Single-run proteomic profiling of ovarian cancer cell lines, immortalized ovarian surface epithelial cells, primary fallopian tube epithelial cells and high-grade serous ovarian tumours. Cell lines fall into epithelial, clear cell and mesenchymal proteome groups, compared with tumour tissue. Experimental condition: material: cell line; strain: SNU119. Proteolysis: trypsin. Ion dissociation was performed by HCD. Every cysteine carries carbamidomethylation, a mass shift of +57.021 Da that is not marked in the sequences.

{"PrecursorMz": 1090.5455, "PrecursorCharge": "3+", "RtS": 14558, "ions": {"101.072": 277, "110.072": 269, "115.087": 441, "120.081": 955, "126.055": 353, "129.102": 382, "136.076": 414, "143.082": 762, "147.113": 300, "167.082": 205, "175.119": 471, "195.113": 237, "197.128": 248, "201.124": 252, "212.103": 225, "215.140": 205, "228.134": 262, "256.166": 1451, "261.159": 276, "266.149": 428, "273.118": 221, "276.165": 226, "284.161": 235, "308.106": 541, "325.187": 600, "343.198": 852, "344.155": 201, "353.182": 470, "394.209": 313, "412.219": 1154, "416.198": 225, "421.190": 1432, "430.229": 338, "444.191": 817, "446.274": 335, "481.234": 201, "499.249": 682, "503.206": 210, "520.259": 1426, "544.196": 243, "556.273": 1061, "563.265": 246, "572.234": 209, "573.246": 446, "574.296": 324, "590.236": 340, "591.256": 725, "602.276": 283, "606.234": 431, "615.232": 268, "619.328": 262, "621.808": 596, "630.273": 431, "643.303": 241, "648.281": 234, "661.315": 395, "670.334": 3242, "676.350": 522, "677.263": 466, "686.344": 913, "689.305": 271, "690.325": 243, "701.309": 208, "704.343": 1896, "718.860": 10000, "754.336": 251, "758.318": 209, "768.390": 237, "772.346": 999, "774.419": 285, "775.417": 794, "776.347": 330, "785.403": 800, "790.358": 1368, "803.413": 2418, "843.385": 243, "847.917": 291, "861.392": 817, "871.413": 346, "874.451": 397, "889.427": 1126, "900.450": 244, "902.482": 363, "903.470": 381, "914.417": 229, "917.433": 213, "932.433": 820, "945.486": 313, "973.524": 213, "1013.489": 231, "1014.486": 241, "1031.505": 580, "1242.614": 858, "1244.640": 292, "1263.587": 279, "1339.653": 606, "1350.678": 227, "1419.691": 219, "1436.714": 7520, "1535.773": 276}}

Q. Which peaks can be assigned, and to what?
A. 175.119 [y1 +R], 276.165 [y2 +T], 446.274 [y4 +AV], 1242.614 [y11], 621.808 [y11^2], 1339.653 [y12 +P], 670.334 [y12^2], 1436.714 [y13 +P], 718.860 [y13^2], 1535.773 [y14 +V], 768.390 [y14^2], 143.082 [b1 +[Carbamyl]-V], 256.166 [b2 +L], 343.198 [b3 +S], 430.229 [b4 +S], 661.315 [b7 +SGS], 790.358 [b8 +E], 861.392 [b9 +A], 932.433 [b10 +A], 1031.505 [b11 +V], 686.344 [y6-NH3], 1014.486 [y9-NH3], 1419.691 [y13-NH3], 325.187 [b3-H2O], 412.219 [b4-H2O], 499.249 [b5-H2O], 556.273 [b6-H2O], 643.303 [b7-H2O], 772.346 [b8-H2O], 843.385 [b9-H2O], 914.417 [b10-H2O], 1013.489 [b11-H2O], 115.087 [a1], 195.113 [int PP], 197.128 [int VP], 201.124 [int LS], 212.103 [int PN], 261.159 [int FL], 266.149 [int VPS-H2O], 284.161 [int VPS], 308.106 [int CF], 421.190 [int CFL], 444.191 [int PSVC], 520.259 [int VCFL], 591.256 [int PSVCF], 704.343 [int PSVCFL], 101.072 [immonium Q], 120.081 [immonium F]

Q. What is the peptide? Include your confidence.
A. [Carbamyl]-VLSSSGSEAAVPSVCFLVPPPNQEAQEAVTR
Assignment confidence: confident, 99%

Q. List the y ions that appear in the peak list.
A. y1, y2, y4, y11, y12, y13 and y14.

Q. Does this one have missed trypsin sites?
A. Missed sites: 0.

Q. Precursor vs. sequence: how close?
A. The theoretical value, m/z 1090.5417, yields a relative error of +3.4 ppm.

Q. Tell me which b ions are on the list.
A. b1, b2, b3, b4, b7, b8, b9, b10 and b11.